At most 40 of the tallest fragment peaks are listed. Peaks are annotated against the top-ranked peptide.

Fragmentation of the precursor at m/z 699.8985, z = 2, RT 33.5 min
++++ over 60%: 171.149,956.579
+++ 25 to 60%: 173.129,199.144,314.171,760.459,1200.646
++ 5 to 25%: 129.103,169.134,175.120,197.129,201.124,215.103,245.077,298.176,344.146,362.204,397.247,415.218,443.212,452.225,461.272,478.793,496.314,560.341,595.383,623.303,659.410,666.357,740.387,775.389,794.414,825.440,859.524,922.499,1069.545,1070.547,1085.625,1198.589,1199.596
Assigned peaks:
  362.204 y3
  461.272 y4
  560.341 y5
  659.410 y6
  760.459 y7
  859.524 y8
  956.579 y9
  478.793 y9(2+)
  1085.625 y10
  1200.646 y11
  199.144 b2
  314.171 b3
  443.212 b4
  740.387 b7
  129.103 y1-H2O
  171.149 a2
  415.218 a4
  169.134 internal PV-CO
  173.129 internal VT-CO
  197.129 internal PV
  201.124 internal VT
  215.103 internal VD
  245.077 internal DE
  298.176 internal PVT
  344.146 internal VDE
  397.247 internal PVTV
  496.314 internal PVTVV
  595.383 internal PVTVVV
Proposed peptide: VVDEPVTVVVSQK, 0.99
Molecular formula: C62H107N15O21; Calculated monoisotopic mass: 1397.7766 Da; Mass error: +4.2 ppm; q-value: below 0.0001; Observed mass: 1397.782 Da; Order not fixed by the main ion series: S11-K13

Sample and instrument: In terms of species, the sample is from Burkholderia sp. H5.7(2011). Experimental condition: strain: SRS-46; genome: SAMN08567954; material: cells; treatment: untreated (no uranium); dose: 0 µM uranium; time: 1 day; medium: 4 M medium with 0.04% yeast extract. Peptides were produced with trypsin as the protease. Acquisition was done on Q Exactive.